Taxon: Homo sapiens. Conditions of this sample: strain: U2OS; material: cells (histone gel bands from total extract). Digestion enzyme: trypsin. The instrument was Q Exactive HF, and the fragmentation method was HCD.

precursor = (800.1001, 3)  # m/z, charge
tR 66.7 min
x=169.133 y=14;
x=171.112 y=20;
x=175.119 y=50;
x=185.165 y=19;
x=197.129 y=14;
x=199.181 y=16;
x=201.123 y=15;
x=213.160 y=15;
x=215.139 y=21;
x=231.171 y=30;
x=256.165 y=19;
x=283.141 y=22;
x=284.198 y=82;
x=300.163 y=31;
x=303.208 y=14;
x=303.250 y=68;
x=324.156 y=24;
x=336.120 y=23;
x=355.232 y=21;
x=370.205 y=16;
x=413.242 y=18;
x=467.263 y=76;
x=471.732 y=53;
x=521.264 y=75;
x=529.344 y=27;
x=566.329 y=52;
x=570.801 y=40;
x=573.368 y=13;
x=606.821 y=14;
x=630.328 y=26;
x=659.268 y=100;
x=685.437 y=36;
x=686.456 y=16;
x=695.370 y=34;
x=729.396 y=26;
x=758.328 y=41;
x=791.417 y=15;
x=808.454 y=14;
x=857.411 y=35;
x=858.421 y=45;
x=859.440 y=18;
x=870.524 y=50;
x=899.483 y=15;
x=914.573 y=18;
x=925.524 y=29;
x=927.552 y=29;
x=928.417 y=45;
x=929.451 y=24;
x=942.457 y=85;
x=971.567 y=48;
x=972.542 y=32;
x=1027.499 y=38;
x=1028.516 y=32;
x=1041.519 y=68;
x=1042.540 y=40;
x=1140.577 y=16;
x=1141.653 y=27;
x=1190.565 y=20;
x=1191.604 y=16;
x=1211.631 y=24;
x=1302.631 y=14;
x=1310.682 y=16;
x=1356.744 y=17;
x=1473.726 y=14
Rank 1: VK[+56.0262]PPEGYDVVAVYPNAK[+56.0262]VELV
How sure: outside chance, 35%
Alternatives: none close
Neutral mass: 2397.278 Da
What each peak is: 231.171 -> y2; 925.524 -> y8; 284.198 -> b2; 942.457 -> b8; 471.732 -> b8^2; 1041.519 -> b9; 521.264 -> b9^2; 1140.577 -> b10; 570.801 -> b10^2; 1211.631 -> b11; 1310.682 -> b12; 213.160 -> y2-18; 859.440 -> y15-17^2; 283.141 -> int(PNA); 324.156 -> int(PPE); 336.120 -> int(GYD); 355.232 -> int(AK[+56.0262]V); 413.242 -> int(K[+56.0262]VE); 467.263 -> int(PNAK[+56.0262]); 566.329 -> int(PNAK[+56.0262]V); 659.268 -> int(PPEGYD); 695.370 -> int(PNAK[+56.0262]VE)